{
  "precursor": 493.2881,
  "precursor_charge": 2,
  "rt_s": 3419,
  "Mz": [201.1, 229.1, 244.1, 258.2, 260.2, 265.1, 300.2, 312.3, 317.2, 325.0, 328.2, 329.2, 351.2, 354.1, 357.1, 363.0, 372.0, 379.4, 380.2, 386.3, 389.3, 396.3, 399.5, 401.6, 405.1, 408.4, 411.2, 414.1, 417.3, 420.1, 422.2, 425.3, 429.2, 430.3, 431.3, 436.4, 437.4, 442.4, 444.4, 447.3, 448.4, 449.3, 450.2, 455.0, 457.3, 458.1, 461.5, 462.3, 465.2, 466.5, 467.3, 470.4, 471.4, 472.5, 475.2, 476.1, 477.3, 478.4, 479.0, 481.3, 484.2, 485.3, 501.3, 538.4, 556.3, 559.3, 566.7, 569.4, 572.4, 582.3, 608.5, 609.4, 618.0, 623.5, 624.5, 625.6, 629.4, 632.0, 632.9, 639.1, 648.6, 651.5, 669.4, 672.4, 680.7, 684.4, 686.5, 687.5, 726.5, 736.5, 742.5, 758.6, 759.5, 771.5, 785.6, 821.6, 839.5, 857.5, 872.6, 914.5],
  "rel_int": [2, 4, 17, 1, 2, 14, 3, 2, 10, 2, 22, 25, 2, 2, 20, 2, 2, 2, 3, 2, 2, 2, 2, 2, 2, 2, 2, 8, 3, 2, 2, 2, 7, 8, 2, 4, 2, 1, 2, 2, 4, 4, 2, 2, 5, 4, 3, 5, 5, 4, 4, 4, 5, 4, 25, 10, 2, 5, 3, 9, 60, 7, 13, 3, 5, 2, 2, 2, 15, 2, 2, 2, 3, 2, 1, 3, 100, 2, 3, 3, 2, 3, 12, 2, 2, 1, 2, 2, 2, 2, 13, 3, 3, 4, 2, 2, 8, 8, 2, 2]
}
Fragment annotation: 244.1 = b3+ | 300.2 = y3-NH3+ | 317.2 = y3+ | 329.2 = a4+ | 357.1 = b4+ | 396.3 = b5-H2O+ | 414.1 = b5+ | 430.3 = y4+ | 431.3 = y4+ 13C | 457.3 = a6+ | 484.2 = precursor-H2O++ | 501.3 = y5+ | 556.3 = b7+ | 572.4 = y6+ | 629.4 = y7+ | 669.4 = b8+ | 726.5 = b9+ | 742.5 = y8+ | 857.5 = y9+
Top candidate: AGDLGAALGLK
Estimated confidence: 99%
Not ruled out: none
Elemental formula: C43H76N12O14
Mass error: +1.3 ppm
Share of listed intensity explained: 54%
Bonds covered: 8 of 10
Measured neutral mass: 984.562 Da
Residues whose order the peaks leave open: A1-G2, L10-K11

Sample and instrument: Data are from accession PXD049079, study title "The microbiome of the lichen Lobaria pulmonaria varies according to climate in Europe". Protease for the digest: trypsin. Fragment spectra were generated by CID and measured on LTQ Orbitrap Elite. Fragments were measured at unit resolution, so match them within 0.5 m/z.